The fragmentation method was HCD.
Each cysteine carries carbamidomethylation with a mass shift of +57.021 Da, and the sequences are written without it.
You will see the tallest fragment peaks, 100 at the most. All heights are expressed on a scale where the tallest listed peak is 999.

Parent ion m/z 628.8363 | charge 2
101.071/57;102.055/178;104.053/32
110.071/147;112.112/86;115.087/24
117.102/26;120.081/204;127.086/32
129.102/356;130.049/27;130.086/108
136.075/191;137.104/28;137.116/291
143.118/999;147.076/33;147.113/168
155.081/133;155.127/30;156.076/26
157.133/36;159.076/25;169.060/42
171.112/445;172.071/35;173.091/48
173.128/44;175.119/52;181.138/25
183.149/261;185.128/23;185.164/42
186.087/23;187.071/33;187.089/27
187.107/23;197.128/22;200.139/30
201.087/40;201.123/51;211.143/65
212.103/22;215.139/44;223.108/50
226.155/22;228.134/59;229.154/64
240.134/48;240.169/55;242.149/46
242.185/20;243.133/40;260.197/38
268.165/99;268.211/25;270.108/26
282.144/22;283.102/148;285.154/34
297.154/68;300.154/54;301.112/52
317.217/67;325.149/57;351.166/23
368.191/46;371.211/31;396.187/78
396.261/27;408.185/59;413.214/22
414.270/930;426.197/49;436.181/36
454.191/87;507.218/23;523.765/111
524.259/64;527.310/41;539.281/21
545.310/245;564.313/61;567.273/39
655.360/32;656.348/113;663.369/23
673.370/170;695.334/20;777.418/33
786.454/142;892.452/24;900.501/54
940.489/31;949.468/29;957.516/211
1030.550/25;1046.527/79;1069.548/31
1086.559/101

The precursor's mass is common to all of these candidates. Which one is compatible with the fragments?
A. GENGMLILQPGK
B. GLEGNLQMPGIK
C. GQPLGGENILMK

GLEGNLQMPGIK, candidate B.

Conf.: 99%
What each peak is:
ion	m/z
y1	147.113
y2	260.197
y3	317.217
y4	414.270
y5	545.310
y6	673.370
y7	786.454
y8	900.501
y9	957.516
y10	1086.559
b2	171.112
b3	300.154
y1-H2O	129.102
y1-NH3	130.086
y2-H2O	242.185
y4-H2O	396.261
y6-NH3	656.348
y9-NH3	940.489
b3-H2O	282.144
b5-NH3	454.191
b6-NH3	567.273
b7-NH3	695.334
a2	143.118
int(PG-CO)	127.086
int(PG)	155.081
int(EG-CO)	159.076
int(EG-H2O)	169.060
int(GN)	172.071
int(EG)	187.071
int(NL-CO)	200.139
int(LE-CO)	215.139
int(NL)	228.134
int(LQ)	242.149
int(LE)	243.133
int(PGI)	268.165
int(EGN-H2O)	283.102
int(GNL)	285.154
int(EGN)	301.112
int(GNLQ)	413.214
imm. Q	101.071
imm. E	102.055
imm. M	104.053